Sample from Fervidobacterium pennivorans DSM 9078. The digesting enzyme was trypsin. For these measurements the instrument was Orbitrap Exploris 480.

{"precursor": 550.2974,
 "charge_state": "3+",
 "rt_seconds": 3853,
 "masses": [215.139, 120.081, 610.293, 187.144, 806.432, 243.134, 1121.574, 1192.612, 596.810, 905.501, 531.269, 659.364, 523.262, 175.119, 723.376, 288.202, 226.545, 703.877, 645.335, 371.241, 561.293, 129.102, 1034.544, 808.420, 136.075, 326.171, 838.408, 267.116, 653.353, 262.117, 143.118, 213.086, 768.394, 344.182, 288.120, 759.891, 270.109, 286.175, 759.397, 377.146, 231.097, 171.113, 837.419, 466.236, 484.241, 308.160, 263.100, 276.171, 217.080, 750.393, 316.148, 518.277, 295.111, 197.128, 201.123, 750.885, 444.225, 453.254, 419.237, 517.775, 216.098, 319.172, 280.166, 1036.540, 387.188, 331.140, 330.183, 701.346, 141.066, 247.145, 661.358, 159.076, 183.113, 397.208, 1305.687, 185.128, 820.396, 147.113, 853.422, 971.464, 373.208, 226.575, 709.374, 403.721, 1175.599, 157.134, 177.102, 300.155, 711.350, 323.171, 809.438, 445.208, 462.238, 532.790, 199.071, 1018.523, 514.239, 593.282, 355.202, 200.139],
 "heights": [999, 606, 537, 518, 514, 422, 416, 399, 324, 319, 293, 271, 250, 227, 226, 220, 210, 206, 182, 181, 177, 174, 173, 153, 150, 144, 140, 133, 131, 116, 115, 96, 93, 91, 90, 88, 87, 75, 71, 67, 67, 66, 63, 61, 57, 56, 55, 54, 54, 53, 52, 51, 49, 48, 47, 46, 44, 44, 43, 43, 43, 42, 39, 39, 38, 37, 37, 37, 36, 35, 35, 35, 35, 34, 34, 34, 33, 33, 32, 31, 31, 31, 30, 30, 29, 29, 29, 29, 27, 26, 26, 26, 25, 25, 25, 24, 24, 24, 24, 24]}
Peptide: IETLASEVFKC(cam)PVR
Posterior probability: 99%
Modified residues: carbamidomethylation on C11; Molecular formula: C73H121N19O22S; Precursor error: +3.0 ppm; Matched intensity: 61%; Backbone bonds with an ion: 12 of 13; Source protein: Cell division protein FtsA (Ferpe_0379, H9UAH6); Location: 342-355; Protein's organism: Fervidobacterium pennivorans; Measured neutral mass: 1647.870 Da; Residues whose order the peaks leave open: P12-V13
Peak annotations:
175.119 → y1
371.241 → y3
531.269 → y4
659.364 → y5
330.183 → y5^2
806.432 → y6
403.721 → y6^2
905.501 → y7
453.254 → y7^2
1034.544 → y8
517.775 → y8^2
1121.574 → y9
561.293 → y9^2
1192.612 → y10
596.810 → y10^2
1305.687 → y11
653.353 → y11^2
703.877 → y12^2
768.394 → y13^2
243.134 → b2
344.182 → b3
514.239 → y4-17
759.397 → y13-18^2
759.891 → y13-17^2
326.171 → b3-18
215.139 → a2
141.066 → AS-18 internal
157.134 → LA-28 internal
159.076 → AS internal
185.128 → LA internal
197.128 → PV internal
199.071 → SE-18 internal
213.086 → ET-18 internal
217.080 → SE internal
231.097 → ET internal
247.145 → VF internal
270.109 → ASE-18 internal
276.171 → FK internal
286.175 → TLA internal
288.120 → ASE internal
316.148 → SEV internal
373.208 → TLAS internal
387.188 → ASEV internal
120.081 → immonium F
518.277 → y8^2 iso1